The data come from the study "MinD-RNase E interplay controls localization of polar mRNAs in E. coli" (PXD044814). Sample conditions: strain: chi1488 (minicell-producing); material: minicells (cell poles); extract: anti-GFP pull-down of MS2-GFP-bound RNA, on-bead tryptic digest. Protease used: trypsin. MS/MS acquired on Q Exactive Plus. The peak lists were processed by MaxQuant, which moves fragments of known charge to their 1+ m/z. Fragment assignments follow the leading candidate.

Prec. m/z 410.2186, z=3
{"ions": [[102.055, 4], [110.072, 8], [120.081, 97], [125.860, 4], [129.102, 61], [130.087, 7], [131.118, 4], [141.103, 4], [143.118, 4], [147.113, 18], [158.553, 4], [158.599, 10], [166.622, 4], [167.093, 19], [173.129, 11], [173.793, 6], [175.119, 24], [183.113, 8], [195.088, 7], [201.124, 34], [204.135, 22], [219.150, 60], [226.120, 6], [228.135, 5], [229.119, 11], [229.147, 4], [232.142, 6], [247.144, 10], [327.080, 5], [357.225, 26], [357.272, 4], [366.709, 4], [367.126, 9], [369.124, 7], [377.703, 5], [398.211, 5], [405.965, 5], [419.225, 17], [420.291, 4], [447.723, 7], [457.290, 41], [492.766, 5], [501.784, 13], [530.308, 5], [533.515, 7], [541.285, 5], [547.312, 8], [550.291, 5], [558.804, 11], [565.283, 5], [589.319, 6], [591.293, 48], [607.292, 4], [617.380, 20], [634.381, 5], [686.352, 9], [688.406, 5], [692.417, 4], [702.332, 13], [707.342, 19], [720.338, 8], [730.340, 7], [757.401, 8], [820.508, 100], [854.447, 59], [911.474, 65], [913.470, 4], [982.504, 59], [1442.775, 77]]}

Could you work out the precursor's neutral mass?
It comes to 1227.634 Da, via (m/z − 1.00728) × 3.

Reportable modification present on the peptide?
No modification to report.

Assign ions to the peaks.
120.081: F immonium, 175.119: y1, 219.150: a2, 226.120: int(AGP), 229.147: y4++, 232.142: y2, 247.144: b2, 447.723: y9-NH3++, 457.290: y4, 565.283: y11++, 686.352: y6, 757.401: y7, 854.447: y8, 911.474: y9, 982.504: y10

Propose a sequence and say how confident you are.
VFAGPANDPKGR
Est. probability: 99%